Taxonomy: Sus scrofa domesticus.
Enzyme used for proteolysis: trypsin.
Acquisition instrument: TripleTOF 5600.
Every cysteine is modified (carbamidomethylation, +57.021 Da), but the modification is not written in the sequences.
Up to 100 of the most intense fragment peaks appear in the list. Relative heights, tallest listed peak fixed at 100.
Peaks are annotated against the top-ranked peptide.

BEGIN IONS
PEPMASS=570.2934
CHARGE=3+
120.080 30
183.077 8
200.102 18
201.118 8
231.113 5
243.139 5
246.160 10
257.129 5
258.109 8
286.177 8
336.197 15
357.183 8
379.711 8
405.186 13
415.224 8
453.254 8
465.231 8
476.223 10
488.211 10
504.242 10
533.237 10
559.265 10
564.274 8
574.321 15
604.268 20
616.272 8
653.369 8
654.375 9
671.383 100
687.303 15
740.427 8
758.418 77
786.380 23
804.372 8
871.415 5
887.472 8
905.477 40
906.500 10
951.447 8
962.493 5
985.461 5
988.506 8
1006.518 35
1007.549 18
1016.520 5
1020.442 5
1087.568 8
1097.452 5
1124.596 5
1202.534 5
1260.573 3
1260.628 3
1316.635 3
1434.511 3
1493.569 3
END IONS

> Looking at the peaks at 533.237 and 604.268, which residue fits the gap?
The peaks are 71.031 apart, matching alanine (A) with residue mass 71.037.

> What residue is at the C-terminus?
Arginine (R)

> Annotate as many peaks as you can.
m/z 246.160: y(2)+ +AR
m/z 574.321: y(5)+ +SQI
m/z 671.383: y(6)+ +P
m/z 336.197: y(6)++
m/z 758.418: y(7)+ +S
m/z 379.711: y(7)++
m/z 905.477: y(8)+ +F
m/z 453.254: y(8)++
m/z 1006.518: y(9)+ +T
m/z 200.102: b(2)+ +AQ
m/z 533.237: b(5)+ +FDA
m/z 604.268: b(6)+ +A
m/z 951.447: b(9)+ +VTF
m/z 653.369: y(6)-H2O+
m/z 887.472: y(8)-H2O+
m/z 988.506: y(9)-H2O+
m/z 1087.568: y(10)-H2O+
m/z 183.077: b(2)-NH3+
m/z 786.380: b(8)-H2O+
m/z 258.109: internal DAA
m/z 120.080: imm F

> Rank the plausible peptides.
AQFDAAVTFSPSQIAR
Est. probability: 0.99
Alternatives: -

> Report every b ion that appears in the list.
b2, b5, b6 and b9.

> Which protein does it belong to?
Arylsulfatase A (A0A8D1BDQ3), residues 464 to 479; the same sequence is also encoded elsewhere (other genes: 3).

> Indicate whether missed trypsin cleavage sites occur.
There are none.